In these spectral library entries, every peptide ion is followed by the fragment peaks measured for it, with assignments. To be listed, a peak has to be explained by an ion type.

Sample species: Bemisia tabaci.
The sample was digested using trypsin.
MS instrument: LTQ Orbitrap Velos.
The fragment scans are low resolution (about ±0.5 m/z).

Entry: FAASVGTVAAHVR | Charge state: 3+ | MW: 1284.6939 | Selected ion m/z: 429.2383
- (191.10 : 7) a2
- (219.14 : 11) b2
- (406.03 : 10) y8²⁺
- (411.45 : 2) y3
- (455.50 : 5) y9²⁺
- (458.40 : 2) b5-H2O
- (482.42 : 3) y4
- (498.90 : 15) y10²⁺
- (534.41 : 100) y11²⁺
- (553.25 : 3) y5
- (569.90 : 16) y12²⁺
//
Reliability: 99%

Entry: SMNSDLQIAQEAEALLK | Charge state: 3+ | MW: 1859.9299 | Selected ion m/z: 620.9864
- (445.43 : 16) b8²⁺
- (480.78 : 16) b9²⁺
- (486.90 : 27) y9²⁺
- (543.34 : 12) y10²⁺
- (573.41 : 8) y5
- (607.47 : 12) y11²⁺
- (709.42 : 8) b13²⁺
- (744.92 : 18) b14²⁺
- (773.42 : 23) y7
- (774.57 : 6) y7 13C
- (776.29 : 18) b7
- (777.33 : 4) b7 13C
- (792.60 : 100) b15-H2O²⁺
- (801.49 : 27) b15²⁺
- (822.00 : 27) y15²⁺
- (858.06 : 27) b16²⁺
- (887.38 : 13) y16²⁺
- (889.36 : 19) b8
- (901.41 : 29) y8
- (902.40 : 8) y8 13C
- (960.34 : 10) b9
- (972.43 : 15) y9
- (973.52 : 5) y9 13C
- (1085.50 : 4) y10
- (1088.37 : 20) b10
- (1089.37 : 7) b10 13C
//
Reliability: 99%

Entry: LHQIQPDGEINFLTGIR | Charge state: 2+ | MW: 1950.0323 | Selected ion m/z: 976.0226
- (492.33 : 10) b4
- (493.39 : 3) b4 13C
- (559.34 : 3) y5
- (602.34 : 3) b5-H2O
- (603.33 : 5) b5-NH3
- (604.26 : 2) b5-NH3 13C
- (620.34 : 30) b5
- (621.33 : 6) b5 13C
- (666.34 : 3) y12²⁺
- (706.33 : 3) y6
- (820.51 : 7) y7
- (821.44 : 3) y7 13C
- (832.33 : 7) b7
- (833.50 : 4) b7 13C
- (842.16 : 11) y15-H2O²⁺
- (850.83 : 5) y15²⁺
- (889.28 : 3) b8
- (919.70 : 10) y16²⁺
- (933.49 : 4) y8
- (934.55 : 3) y8 13C
- (967.13 : 11) precursor-H2O²⁺
- (1018.53 : 3) b9
- (1119.49 : 21) y10
- (1120.49 : 13) y10 13C
- (1131.41 : 5) b10
- (1132.43 : 2) b10 13C
- (1234.48 : 3) y11
- (1235.57 : 2) y11 13C
- (1245.40 : 2) b11
- (1313.51 : 3) y12-H2O
- (1331.56 : 100) y12
- (1332.52 : 63) y12 13C
- (1392.44 : 3) b12
- (1441.53 : 3) y13-H2O
- (1442.57 : 7) y13-NH3
- (1443.56 : 7) y13-NH3 13C
- (1459.54 : 19) y13
- (1460.55 : 13) y13 13C
- (1505.61 : 3) b13
- (1506.69 : 2) b13 13C
- (1572.66 : 14) y14
- (1573.67 : 13) y14 13C
- (1683.68 : 6) y15-NH3
- (1684.67 : 6) y15-NH3 13C
- (1700.68 : 10) y15
- (1701.72 : 5) y15 13C
- (1776.75 : 4) b16
- (1777.83 : 2) b16 13C
//
Reliability: 99%

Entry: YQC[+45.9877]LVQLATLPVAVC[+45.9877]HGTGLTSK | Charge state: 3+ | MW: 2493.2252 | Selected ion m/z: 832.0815
- (653.27 : 9) b5
- (715.06 : 9) y14²⁺ or b13-H2O²⁺
- (765.57 : 21) y15²⁺
- (801.12 : 49) y16²⁺
- (857.56 : 18) y17²⁺
- (894.28 : 7) b7
- (912.90 : 20) y18-NH3²⁺ or y18-H2O²⁺
- (921.69 : 52) y18²⁺
- (965.34 : 7) b8
- (966.50 : 4) b8 13C
- (971.15 : 48) y19²⁺
- (1027.63 : 19) y20²⁺
- (1102.19 : 100) y21²⁺
- (1315.54 : 9) y13
- (1316.56 : 8) y13 13C
//
Reliability: 99%